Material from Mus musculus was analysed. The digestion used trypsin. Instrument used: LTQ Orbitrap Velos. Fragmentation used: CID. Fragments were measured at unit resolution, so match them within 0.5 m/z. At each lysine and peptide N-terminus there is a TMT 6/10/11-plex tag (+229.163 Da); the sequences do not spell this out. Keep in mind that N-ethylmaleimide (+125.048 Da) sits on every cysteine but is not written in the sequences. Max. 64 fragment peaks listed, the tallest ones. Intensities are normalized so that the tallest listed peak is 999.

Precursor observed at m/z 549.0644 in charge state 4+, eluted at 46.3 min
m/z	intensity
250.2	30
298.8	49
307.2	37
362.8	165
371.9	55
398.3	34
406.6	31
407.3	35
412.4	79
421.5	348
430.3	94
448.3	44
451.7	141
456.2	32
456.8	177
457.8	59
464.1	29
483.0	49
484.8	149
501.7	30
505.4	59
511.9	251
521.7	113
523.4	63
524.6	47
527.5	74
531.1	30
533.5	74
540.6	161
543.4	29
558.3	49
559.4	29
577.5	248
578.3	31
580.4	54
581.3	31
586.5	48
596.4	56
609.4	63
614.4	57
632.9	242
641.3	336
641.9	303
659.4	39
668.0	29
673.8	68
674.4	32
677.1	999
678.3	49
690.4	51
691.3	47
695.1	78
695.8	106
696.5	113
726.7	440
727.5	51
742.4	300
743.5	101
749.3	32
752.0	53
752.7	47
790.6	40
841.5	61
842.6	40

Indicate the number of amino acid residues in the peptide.
Length: 17 residues.

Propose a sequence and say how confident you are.
LSPSQVAQMPLHLHLHR (confidence 99%)

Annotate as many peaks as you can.
y11²⁺ 677.1; y12²⁺ 726.7; b6²⁺ 421.5; y10²⁺ 641.3; b5 742.4; y8²⁺ or b8-H2O²⁺ 511.9; y9²⁺ or b9-H2O²⁺ 577.5; b7²⁺ 456.8; y12³⁺ 484.8; y11³⁺ 451.7; b5 M+1 743.5; b2 430.3; b6 841.5; b4 614.4; b6 M+1 842.6

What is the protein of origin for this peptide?
Mitochondrial mRNA pseudouridine synthase Rpusd3 (Rpusd3, Q14AI6), residues 293 to 309.